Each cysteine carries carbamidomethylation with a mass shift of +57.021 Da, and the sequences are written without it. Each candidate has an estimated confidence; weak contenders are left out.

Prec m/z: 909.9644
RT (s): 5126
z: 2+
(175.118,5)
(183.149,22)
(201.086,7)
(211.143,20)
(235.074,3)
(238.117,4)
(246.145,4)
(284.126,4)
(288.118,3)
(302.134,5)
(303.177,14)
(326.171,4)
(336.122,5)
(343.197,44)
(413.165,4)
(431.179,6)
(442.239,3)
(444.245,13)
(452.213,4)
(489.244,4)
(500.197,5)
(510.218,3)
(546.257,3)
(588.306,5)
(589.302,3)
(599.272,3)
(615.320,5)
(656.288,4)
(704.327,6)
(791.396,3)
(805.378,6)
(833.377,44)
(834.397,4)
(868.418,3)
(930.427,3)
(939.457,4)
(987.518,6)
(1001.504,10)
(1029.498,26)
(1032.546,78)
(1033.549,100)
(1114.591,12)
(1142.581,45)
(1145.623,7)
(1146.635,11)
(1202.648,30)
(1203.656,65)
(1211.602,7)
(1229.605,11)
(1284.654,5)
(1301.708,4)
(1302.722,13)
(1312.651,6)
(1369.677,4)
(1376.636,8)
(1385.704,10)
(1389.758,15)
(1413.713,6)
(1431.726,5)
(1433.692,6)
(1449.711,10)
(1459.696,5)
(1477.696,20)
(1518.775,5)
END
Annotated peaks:
m/z 175.118: y1 +R
m/z 303.177: y3 +AG
m/z 489.244: y5 +AD
m/z 588.306: y6 +V
m/z 1032.546: y10
m/z 1145.623: y11 +L
m/z 1202.648: y12 +G
m/z 1301.708: y13 +V
m/z 302.134: b3 +ETA
m/z 431.179: b4 +E
m/z 284.126: b3-H2O
m/z 413.165: b4-H2O
m/z 500.197: b5-H2O
m/z 599.272: b6-H2O
m/z 656.288: b7-H2O
m/z 288.118: AES internal
m/z 1033.549: y10 isotope
Plausible peptides:
1. ETAESVGLPTFVVADAGR (98%)
Modified residues: none; Chemical formula: C79H127N21O28; Backbone bonds with an ion: 10 of 17; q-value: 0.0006; Precursor neutral mass: 1817.914 Da

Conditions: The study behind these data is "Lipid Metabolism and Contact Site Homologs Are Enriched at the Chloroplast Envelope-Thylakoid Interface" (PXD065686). Source species: Lathyrus oleraceus. Sample conditions: material: chloroplast membrane fraction; extract: sucrose gradient membrane fraction, in-gel tryptic digest. The sample was digested using trypsin. Instrument used: Orbitrap Eclipse.